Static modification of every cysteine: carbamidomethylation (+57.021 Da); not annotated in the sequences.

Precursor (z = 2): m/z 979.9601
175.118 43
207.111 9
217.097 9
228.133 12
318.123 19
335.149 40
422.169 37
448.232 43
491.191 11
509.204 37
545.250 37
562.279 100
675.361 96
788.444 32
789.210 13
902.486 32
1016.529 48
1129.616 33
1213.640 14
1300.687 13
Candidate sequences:
- (pyro)-QYFSSSM(ox)LNNIINLCR	confident
Formula: C84H131N23O27S2; Intensity explained: 91%; Backbone bonds with an ion: 11 of 15; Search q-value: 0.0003; Protein's organism: Homo sapiens; Measured neutral mass: 1957.906 Da; Residues whose order the peaks leave open: Q1-F3, S5-M7
Peak annotations: y4 562.279, y5 675.361, y8 1016.529, y3 448.232, y1 175.118, y2 335.149, b3 422.169, b4 509.204, y4-NH3 545.250, y9 1129.616, y7 902.486, y6 788.444, y2-NH3 318.123, LN internal 228.133, b4-H2O 491.191

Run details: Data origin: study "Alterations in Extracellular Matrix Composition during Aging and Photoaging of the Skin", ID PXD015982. The sample was sourced from Homo sapiens. Experimental condition: material: skin, inner arm (sun-protected). The digest was prepared with trypsin. Instrument: LTQ Orbitrap Velos.